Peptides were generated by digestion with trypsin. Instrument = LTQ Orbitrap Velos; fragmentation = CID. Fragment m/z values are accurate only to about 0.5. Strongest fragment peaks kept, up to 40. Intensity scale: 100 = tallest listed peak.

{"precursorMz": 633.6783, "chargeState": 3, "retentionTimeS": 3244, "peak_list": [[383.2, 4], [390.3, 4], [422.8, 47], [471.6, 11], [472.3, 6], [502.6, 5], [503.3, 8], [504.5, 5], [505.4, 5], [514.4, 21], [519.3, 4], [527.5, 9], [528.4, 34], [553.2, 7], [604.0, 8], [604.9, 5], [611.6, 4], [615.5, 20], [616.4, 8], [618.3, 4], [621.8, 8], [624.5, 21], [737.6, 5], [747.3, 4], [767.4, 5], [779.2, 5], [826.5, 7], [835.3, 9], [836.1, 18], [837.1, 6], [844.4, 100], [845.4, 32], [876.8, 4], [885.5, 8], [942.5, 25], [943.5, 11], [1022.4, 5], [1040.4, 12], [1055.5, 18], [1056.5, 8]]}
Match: FGGKLPDAVGIPEEQLTK
Probability correct: 0.99
Close rivals: nothing close
Modified residues: none
Elemental formula: C86H139N21O27
Error: -1.0 ppm
Intensity explained: 60%
Backbone bonds with an ion: 7 of 17
Precursor neutral mass: 1898.013 Da
Order not shown by the fragments: F1-K4, P6-V9, E14-K18
Interpreted peaks: {"b4": 390.3, "y7 2+": 422.8, "b10 2+": 471.6, "b5": 503.3, "b11-H2O 2+": 519.3, "b11 2+": 528.4, "y5": 618.3, "y6": 747.3, "y7": 844.4, "y7 isotope": 845.4, "b9": 885.5, "b10": 942.5, "b10 isotope": 943.5, "b11": 1055.5, "b11 isotope": 1056.5}